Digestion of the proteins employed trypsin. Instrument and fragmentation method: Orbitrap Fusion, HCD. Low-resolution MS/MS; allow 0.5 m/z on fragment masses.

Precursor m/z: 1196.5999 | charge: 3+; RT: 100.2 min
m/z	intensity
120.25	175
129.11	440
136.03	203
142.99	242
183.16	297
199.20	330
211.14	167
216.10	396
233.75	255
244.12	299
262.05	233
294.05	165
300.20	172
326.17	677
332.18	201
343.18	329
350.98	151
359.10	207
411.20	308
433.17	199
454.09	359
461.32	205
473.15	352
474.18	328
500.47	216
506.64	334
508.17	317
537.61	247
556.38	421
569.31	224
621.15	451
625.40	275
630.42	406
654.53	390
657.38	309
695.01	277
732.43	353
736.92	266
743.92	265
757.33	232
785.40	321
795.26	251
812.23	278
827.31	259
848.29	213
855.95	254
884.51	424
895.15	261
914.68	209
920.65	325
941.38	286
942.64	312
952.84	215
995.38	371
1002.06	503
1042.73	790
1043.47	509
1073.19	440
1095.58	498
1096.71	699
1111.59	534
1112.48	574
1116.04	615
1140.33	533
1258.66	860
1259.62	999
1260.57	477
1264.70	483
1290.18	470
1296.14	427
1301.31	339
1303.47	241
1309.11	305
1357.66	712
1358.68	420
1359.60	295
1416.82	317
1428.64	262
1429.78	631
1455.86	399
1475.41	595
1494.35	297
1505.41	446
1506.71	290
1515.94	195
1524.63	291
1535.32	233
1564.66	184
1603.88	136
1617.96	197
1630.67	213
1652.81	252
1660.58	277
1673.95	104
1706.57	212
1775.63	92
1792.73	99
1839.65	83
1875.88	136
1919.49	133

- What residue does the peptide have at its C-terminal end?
  Residue: lysine (K).

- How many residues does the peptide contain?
  It contains 32 residues.

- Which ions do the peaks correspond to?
  332.18 (y3 +GKK), 461.32 (y4 +E), 732.43 (y7 +ATV), 1095.58 (y10 +SFE), 1630.67 (y15), 625.40 (y17+++ +DQ), 1042.73 (y19++ +PL), 216.10 (b2 +NT), 941.38 (b8), 1111.59 (b10 +AV), 556.38 (b10++), 1564.66 (b28++), 129.11 (y1-H2O), 1116.04 (y20++ or b20++), 1258.66 (y11 or b11), 1357.66 (y12 or b12), 1428.64 (b25++ or y13), 120.25 (immonium F), 136.03 (immonium Y)

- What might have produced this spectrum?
  NTEEKPIEAVFVFPLDQDSAVYSFEATVEGKK
Confidence in the match: 0.99

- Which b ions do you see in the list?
  b2, b8, b10 and b28.

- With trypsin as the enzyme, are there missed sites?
  After K31; 1 in total.